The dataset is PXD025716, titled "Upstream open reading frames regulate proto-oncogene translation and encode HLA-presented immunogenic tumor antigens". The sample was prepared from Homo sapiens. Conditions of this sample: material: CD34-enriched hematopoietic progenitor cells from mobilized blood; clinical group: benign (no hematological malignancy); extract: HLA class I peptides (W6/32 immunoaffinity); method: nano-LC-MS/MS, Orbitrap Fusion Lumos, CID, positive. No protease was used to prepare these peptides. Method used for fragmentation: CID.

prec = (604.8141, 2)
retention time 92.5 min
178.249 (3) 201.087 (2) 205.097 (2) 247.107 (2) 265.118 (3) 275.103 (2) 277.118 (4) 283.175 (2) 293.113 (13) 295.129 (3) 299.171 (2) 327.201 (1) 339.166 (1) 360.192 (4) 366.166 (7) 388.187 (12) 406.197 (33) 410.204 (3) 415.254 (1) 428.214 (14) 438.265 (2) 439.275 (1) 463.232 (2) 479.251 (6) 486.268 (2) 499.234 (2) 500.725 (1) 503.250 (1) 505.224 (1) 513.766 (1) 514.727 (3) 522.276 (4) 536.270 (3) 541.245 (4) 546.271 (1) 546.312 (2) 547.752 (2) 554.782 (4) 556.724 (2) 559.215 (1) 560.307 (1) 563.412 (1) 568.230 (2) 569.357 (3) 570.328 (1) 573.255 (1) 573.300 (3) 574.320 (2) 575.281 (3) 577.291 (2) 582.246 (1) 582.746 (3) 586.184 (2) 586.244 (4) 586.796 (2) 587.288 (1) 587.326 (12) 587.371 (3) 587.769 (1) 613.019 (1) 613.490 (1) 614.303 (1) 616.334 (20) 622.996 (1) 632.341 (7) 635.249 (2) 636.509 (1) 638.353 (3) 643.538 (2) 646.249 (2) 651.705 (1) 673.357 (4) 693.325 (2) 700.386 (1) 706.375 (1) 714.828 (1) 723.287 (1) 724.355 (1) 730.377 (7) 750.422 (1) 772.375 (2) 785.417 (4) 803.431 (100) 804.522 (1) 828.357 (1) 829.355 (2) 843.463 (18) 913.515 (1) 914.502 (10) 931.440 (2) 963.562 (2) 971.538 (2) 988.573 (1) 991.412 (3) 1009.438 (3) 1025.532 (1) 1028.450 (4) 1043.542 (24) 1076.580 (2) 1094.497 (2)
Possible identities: {"EYLPIGGLAEF": "99%"}
Modified residues: none
Theoretical neutral mass: 1207.6125 Da
Matched intensity: 62%
Organism: Homo sapiens
Observed mass: 1207.614 Da
Fragment ions: y8 803.431; b3 406.197; b10 1043.542; b5 616.334; b8 843.463; b2 293.113; b3-18 388.187; b9 914.502; y3 366.166; b7 730.377; y4 479.251; y8-18 785.417; y2-18 277.118; b6 673.357; y5 536.270; y2 295.129; a2 265.118; y6-18 575.281; b2-18 275.103; int(AE) 201.087; int(GGLA) 299.171; y7 706.375; b4 503.250; b10-18 1025.532